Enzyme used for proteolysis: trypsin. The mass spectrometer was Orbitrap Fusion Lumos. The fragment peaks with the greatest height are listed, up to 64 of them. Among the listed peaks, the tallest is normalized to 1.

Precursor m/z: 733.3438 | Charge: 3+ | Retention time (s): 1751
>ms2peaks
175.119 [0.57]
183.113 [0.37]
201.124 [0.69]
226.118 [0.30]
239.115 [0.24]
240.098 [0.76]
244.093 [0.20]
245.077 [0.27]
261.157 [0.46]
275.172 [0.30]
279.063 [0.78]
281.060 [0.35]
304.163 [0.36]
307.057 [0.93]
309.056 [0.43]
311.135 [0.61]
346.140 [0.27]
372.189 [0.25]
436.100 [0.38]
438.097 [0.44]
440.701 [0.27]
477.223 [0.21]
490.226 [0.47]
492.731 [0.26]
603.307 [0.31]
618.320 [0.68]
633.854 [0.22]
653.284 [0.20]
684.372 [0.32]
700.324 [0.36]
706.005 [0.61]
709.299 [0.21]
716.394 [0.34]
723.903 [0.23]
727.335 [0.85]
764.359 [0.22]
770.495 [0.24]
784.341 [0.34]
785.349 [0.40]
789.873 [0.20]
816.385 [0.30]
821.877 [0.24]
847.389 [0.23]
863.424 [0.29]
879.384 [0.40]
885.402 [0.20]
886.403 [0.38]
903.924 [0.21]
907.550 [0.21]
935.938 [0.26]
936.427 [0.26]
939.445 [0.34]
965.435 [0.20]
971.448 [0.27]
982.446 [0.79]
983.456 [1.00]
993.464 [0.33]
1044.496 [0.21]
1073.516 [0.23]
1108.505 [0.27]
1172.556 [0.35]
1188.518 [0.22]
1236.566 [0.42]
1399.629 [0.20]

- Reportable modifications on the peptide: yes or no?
  Yes: oxidation on M12.

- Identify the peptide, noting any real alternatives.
  QQALDDKYQDLM[Oxidation]DKGEER (99%)

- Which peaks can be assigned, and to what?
  y1 (175.119); y2 (304.163); y4 (490.226); y5 (618.320); y7++ (440.701); y8 (993.464); y9 (1108.505); y10 (1236.566); y11 (1399.629); y11++ (700.324); y12++ (764.359); y13++ (821.877); y14++ (879.384); y15++ (935.938); y16++ (971.448); y7-CH4SO (816.385); y9-CH4SO (1044.496); y10-CH4SO (1172.556); y13-CH4SO++ (789.873); y14-CH4SO++ (847.389); y16-CH4SO++ (939.445); b2-H2O (239.115); b2-NH3 (240.098); b3-NH3 (311.135); b6-H2O (653.284); b10-NH3 (1188.518); precursor-H2O+++ (727.335)

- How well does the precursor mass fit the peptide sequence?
  The error is +6.3 ppm relative to the theoretical m/z of 733.3392.

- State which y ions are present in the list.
  y1, y2, y4, y5, y7, y8, y9, y10, y11, y12, y13, y14, y15 and y16.

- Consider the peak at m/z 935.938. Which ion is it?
  Ion y15++ is the peak at m/z 935.938: the last 15 residues (LDDKYQDLMDKGEER), charge 2+.

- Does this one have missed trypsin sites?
  No cut occurred after K7 and K14, so the count is 2.